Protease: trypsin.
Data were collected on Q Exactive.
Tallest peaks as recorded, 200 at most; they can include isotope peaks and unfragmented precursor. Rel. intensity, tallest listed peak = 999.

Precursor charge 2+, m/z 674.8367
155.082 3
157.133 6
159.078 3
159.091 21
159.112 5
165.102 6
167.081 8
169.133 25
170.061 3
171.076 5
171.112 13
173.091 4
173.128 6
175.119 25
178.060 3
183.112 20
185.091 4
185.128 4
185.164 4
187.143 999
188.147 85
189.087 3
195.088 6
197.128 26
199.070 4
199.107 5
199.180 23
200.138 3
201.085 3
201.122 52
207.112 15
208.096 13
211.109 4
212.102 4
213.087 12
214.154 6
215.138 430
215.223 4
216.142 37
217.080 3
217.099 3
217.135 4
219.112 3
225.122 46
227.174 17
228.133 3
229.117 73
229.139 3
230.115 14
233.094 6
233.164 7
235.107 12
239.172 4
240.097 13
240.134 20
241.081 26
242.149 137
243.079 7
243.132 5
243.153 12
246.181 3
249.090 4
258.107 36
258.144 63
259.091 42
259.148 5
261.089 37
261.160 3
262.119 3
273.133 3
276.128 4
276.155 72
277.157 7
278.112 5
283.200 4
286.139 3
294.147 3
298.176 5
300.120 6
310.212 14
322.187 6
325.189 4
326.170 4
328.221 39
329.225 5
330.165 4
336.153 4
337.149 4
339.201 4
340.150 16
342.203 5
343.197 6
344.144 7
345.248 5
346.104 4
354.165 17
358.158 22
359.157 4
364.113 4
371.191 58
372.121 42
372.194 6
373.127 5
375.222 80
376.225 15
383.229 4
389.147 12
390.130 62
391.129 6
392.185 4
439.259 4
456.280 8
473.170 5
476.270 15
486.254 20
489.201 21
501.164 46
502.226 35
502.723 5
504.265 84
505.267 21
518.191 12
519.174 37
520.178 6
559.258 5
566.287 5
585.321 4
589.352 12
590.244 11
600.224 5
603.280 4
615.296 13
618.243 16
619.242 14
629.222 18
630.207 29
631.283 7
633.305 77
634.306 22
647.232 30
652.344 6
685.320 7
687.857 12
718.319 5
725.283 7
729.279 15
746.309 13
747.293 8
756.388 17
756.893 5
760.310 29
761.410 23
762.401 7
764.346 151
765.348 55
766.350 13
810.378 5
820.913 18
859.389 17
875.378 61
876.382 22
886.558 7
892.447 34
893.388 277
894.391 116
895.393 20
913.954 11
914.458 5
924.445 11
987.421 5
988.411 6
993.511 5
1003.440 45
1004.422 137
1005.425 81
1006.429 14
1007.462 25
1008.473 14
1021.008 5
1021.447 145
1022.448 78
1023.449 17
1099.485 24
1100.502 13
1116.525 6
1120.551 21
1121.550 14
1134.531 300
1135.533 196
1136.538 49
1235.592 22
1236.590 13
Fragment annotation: y2 (276.16), y3 (375.22), y4 (504.27), y5 (633.31), y6 (764.35), y7 (893.39), y8 (1021.45), y9 (1134.53), b2 (215.14), b3 (328.22), b4 (456.28), b5 (585.32), y2-18 (258.14), y4-18 (486.25), y5-18 (615.30), y7-18 (875.38), y8-18 (1003.44), y8-17 (1004.42), y8-18^2 (502.23), y9-18 (1116.53), y9-17^2 (559.26), b2-18 (197.13), b3-18 (310.21), a2 (187.14), internal-IL-28 (199.18), internal-EV-28 (201.12), internal-EV-18 (211.11), internal-LQ-28 (214.15), internal-IL (227.17), internal-EV (229.12), internal-EM-28 (233.09), internal-QE-18 (240.10), internal-EE-18 (241.08), internal-LQ (242.15), internal-EM-18 (243.08), internal-QE (258.11), internal-EE (259.09), internal-EM (261.09), internal-EEV-18 (340.15), internal-EEV (358.16), internal-LQE (371.19), internal-EME-18 (372.12), internal-QEM (389.15), internal-EME (390.13), internal-MEEV (489.20), internal-QEME (518.19), internal-EMEE (519.17), a2+i (188.15), b2+i (216.14), internal-LQ+i (243.15), y2-18+i (259.15), y2+i (277.16), b3+i (329.23), internal-LQE+i (372.19), internal-EME-18+i (373.13), y3+i (376.23), internal-EME+i (391.13), y4+i (505.27), internal-EMEE+i (520.18), y5+i (634.31), y6+i (765.35), y6+2i (766.35), y7-18+i (876.38), y7+i (894.39), y7+2i (895.39), y8-17+i (1005.43), y8-17+2i (1006.43), y8+i (1022.45), y8+2i (1023.45), y9+i (1135.53), y9+2i (1136.54)
Match: TILQEMEEVEK, 0.99
Chemical formula: C57H97N13O22S
Monoisotopic mass: 1347.6592 Da
Error: -0.2 ppm
Precursor neutral mass: 1347.659 Da
Residues whose order the peaks leave open: T1-I2, E10-K11